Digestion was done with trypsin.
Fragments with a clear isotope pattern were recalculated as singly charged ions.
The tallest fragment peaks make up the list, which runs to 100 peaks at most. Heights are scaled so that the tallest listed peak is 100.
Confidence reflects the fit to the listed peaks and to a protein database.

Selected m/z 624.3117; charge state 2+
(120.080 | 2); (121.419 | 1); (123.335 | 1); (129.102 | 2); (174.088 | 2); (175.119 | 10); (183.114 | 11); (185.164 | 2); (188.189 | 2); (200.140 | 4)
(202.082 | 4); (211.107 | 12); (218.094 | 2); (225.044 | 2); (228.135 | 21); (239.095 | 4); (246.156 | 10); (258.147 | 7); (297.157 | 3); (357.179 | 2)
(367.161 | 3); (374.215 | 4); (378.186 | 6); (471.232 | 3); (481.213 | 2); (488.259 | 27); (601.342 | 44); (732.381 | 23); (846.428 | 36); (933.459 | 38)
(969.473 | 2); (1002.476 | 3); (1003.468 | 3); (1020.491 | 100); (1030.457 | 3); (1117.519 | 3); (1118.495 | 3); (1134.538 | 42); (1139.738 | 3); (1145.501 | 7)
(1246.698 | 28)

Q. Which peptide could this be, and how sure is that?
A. {"INSSNMLNQAR": 0.99}

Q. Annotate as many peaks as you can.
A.
  175.12 y1
  246.16 y2
  374.22 y3
  488.26 y4
  601.34 y5
  732.38 y6
  846.43 y7
  933.46 y8
  1020.49 y9
  1134.54 y10
  228.14 b2
  1002.48 b9
  471.23 y4-NH3
  1003.47 y9-NH3
  211.11 b2-NH3
  297.16 b3-H2O
  200.14 a2
  174.09 int NS-CO
  202.08 int NS

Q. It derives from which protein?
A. V-type proton ATPase subunit E (LOC113499397, A0A7E5W4T6, Trichoplusia ni), residues 70 to 80.

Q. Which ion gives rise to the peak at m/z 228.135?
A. For m/z 228.135, the assignment is b2: the first 2 residues (IN), charge 1+.

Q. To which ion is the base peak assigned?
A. At m/z 1020.491: y9, corresponding to the last 9 residues (SSNMLNQAR), charge 1+.